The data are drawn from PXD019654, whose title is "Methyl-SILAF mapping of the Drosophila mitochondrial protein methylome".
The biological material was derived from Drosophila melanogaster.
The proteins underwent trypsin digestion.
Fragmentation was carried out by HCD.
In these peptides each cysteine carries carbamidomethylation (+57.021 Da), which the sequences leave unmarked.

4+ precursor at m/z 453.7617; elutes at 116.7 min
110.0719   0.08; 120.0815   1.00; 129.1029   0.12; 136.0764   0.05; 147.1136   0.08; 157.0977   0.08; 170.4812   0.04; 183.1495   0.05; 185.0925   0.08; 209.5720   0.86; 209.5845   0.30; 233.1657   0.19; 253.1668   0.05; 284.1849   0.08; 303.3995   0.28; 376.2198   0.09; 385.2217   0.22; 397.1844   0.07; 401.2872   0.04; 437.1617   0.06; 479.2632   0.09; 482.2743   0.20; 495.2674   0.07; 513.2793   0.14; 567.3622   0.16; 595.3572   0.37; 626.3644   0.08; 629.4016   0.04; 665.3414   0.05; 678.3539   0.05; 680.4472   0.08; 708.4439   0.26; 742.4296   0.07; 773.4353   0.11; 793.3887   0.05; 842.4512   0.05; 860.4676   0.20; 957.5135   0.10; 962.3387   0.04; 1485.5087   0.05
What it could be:
* IRDPILFPSFIHTQK: 0.99
Mods: none
Mass error: +4.6 ppm
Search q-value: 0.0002
Neutral mass: 1811.018 Da
Annotated peaks:
120.0815	imm(F)
595.3572	b5+
708.4439	b6+
385.2217	b3+
482.2743	b4+
860.4676	y7+
567.3622	a5+
513.2793	y4+
129.1029	y1-H2O+
773.4353	y6+
957.5135	y8+
479.2632	y8++
376.2198	y3+
185.0925	int(PS)
626.3644	y5+
680.4472	a6+
110.0719	imm(H)
157.0977	int(PS-CO)
147.1136	y1+
495.2674	y4-H2O+
253.1668	b2-NH3+
842.4512	y7-H2O+